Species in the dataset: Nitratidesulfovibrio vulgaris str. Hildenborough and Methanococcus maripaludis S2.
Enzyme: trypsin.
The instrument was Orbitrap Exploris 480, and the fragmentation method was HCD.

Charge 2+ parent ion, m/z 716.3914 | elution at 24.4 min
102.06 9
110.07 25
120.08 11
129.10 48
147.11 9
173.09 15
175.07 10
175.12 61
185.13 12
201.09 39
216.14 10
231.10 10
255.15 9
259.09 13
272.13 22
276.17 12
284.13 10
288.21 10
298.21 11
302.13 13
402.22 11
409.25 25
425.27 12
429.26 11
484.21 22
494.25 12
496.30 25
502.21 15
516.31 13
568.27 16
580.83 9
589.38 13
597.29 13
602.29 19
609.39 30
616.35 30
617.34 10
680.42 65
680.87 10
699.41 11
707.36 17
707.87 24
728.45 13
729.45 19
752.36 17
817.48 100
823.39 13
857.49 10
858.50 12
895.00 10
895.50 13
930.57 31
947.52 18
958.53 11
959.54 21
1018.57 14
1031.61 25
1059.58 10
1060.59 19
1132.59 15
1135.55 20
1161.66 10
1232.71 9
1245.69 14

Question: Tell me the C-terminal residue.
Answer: Arginine (R)

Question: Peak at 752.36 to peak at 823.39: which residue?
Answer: The difference is 71.03, which corresponds to alanine (A), residue mass 71.04.

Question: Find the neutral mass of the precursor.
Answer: Using (m/z − 1.00728) × 2, the mass is 1430.768 Da.

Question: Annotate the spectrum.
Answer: y1 +R at 175.12 | y2 +L at 288.21 | y3 +H at 425.27 | y4 +A at 496.30 | y5 +L at 609.39 | y6 +A at 680.42 | y7 +H at 817.48 | y7++ at 409.25 | y8 +I at 930.57 | y9 +T at 1031.61 | y9++ at 516.31 | y10++ +E at 580.83 | y11++ +A at 616.35 | y12++ +E at 680.87 | b2 +AE at 201.09 | b3 +A at 272.13 | b5 +ET at 502.21 | b7 +IH at 752.36 | b8 +A at 823.39 | b5-H2O at 484.21 | b6-H2O at 597.29 | a2 at 173.09 | prec-NH3++ at 707.87 | int AL at 185.13 | int ET at 231.10 | int AET-H2O at 284.13 | int AET at 302.13 | immonium E at 102.06 | immonium H at 110.07

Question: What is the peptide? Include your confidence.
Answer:
- AEAETIHALAHLR: 0.99